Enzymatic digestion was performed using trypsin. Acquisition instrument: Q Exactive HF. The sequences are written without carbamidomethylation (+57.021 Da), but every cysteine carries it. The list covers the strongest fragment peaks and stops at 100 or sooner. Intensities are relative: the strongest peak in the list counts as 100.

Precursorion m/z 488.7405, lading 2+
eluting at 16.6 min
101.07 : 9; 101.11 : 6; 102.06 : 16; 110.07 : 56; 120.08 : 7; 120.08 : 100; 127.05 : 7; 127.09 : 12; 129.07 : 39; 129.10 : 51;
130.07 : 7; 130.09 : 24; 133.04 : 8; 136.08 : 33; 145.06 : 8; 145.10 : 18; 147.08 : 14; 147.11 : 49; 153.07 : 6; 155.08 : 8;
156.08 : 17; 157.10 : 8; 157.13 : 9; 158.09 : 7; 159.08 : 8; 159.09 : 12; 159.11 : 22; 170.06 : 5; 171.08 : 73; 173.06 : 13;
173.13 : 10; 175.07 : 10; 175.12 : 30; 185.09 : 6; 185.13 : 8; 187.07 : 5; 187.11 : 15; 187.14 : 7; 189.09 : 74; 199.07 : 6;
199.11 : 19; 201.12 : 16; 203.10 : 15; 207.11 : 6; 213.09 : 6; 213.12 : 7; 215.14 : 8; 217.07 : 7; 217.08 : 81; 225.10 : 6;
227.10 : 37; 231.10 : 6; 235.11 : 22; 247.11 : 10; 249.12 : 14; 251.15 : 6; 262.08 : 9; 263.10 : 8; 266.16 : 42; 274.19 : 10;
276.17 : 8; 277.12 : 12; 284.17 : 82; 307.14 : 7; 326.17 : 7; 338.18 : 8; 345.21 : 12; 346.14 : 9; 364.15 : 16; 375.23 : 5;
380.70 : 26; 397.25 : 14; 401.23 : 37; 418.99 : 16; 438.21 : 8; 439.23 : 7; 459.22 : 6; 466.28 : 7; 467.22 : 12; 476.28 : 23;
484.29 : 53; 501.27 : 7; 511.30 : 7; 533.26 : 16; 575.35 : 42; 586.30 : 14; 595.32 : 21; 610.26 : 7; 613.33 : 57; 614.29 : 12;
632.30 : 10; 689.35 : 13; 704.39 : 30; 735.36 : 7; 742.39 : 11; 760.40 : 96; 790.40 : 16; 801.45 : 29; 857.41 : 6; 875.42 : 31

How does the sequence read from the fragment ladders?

The precursor ion (m/z 488.7405, charge 2+) has a neutral mass of 975.466 Da.

In the y series, reading runs from the C-terminus and begins at water plus a proton (19.018):
y1 147.11: +128.09 = K
y2 284.17: +137.06 = H
y3 397.25: +113.08 = L/I
y4 484.29: +87.04 = S
y5 613.33: +129.04 = E
y6 760.40: +147.07 = F
y7 875.42: +115.02 = D
From the last y ion up to MH+: 101.05 = T

The b series is read from the N-terminus and starts from a proton (1.007):
b2 217.08: +216.07 = a gap consistent with D + T, or E + S
b3 364.15: +147.07 = F

Peptide: TDFESIHK | calculated mass: 975.466 Da. Telling L from I takes more than these masses.

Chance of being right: 0.99
Peak annotations:
101.11	imm. K
102.06	imm. E
110.07	imm. H
120.08	imm. F
129.10	y1-H2O
130.09	y1-NH3
147.11	y1
173.13	internal SI-CO
189.09	a2
199.07	b2-H2O
201.12	internal SI
217.08	b2
235.11	internal DF-CO
249.12	internal FE-CO
251.15	internal IH
263.10	internal DF
266.16	y2-H2O
277.12	internal FE
284.17	y2
338.18	internal SIH
346.14	b3-H2O
364.15	b3
380.70	y6++
397.25	y3
438.21	y7++
466.28	y4-H2O
467.22	internal ESIH
484.29	y4
595.32	y5-H2O
613.33	y5
742.39	y6-H2O
760.40	y6
857.41	y7-H2O
875.42	y7